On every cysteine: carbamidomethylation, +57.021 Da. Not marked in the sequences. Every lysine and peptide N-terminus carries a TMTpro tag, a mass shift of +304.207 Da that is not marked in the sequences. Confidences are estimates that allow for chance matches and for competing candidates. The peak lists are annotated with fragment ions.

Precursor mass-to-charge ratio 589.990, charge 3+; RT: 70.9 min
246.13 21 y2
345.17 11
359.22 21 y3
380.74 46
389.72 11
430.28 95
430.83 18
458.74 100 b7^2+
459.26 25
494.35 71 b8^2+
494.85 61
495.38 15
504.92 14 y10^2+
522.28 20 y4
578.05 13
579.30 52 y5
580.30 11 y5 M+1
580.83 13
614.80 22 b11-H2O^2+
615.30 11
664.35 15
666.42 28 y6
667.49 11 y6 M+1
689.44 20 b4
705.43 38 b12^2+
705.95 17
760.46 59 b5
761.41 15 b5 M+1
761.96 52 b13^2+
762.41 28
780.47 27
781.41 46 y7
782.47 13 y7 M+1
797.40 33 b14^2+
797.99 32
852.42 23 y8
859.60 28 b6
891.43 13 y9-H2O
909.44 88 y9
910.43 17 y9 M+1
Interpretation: AVVDAVGADSGYLAR (confidence 0.99)
Calculated mass: 1766.9488 Da; Share of listed intensity explained: 65%; Protein: Isochorismatase (KY5_6444c, A0A291QIP8); Taxon: Streptomyces formicae

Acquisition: The origin of the sample is Streptomyces formicae. Conditions of this sample: material: whole-cell biomass; medium: SFM agar; time: 5 days growth. Protease: trypsin. Fragment spectra were generated by CID and measured on Orbitrap Eclipse. Fragment tolerance: 0.5 m/z.